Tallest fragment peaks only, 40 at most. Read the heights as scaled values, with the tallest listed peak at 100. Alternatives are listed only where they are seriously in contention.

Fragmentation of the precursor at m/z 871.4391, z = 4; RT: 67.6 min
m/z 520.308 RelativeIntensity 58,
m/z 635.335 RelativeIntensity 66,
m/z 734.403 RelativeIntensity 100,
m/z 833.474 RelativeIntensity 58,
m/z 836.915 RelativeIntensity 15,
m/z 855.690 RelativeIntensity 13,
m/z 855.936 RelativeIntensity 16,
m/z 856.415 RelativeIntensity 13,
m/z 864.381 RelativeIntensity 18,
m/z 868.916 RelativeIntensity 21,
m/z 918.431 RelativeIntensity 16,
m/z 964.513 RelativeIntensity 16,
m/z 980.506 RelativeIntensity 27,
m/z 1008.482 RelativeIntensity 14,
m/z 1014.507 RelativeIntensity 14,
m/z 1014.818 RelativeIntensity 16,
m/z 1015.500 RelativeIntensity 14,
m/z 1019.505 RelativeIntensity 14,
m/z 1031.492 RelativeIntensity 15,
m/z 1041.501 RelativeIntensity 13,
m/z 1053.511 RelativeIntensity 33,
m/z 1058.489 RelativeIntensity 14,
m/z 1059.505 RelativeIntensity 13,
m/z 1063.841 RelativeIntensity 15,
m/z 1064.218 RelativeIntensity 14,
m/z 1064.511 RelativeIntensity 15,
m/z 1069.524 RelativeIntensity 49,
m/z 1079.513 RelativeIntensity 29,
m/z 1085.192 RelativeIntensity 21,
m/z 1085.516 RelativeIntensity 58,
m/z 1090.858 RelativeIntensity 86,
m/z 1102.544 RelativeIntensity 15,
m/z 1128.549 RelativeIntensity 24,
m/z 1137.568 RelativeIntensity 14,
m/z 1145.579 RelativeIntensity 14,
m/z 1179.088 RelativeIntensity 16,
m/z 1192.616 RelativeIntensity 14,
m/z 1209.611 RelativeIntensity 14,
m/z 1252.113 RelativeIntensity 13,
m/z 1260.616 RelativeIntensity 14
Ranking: {"VINDNFGIKEALMTTVHAM(ox)TATQM(ox)VVDGTSKK": "85%"}
Modifications: oxidation on M19 and oxidation on M24 | Elemental formula: C148H248N40O50S3 | Precursor mass error: +0.5 ppm | Share of listed intensity explained: 54% | Cleavages seen: 11 of 31 | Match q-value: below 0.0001 | Protein match: Glyceraldehyde-3-phosphate dehydrogenase (GAP, D7FSU9) | Taxon: Ectocarpus siliculosus | Neutral mass: 3481.727 Da | Order not fixed by the main ion series: N3-D4, N5-M13, T14-V16, H17-A21, T22-Q23, G28-K32
Peaks accounted for:
y5: 520.308
y6: 635.335
y7: 734.403
y8: 833.474
y9: 980.506
y11: 1209.611
y16^2+: 868.916
y19^2+: 1019.505
y28^3+: 1014.507
y30^3+: 1090.858
y31^3+: 1128.549
b21^2+: 1137.568
b23^2+: 1252.113
y16-64^2+: 836.915
b8-17: 856.415
b22-18^2+: 1179.088

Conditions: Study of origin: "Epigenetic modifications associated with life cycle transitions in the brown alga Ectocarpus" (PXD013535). The specimen is from Ectocarpus siliculosus. The sample: strain: Ec32; material: histones from isolated nuclei; extract: acid-extracted histones, SDS-PAGE gel band, protease digest. Cleaved with trypsin. Data were collected with HCD fragmentation on Q Exactive HF-X.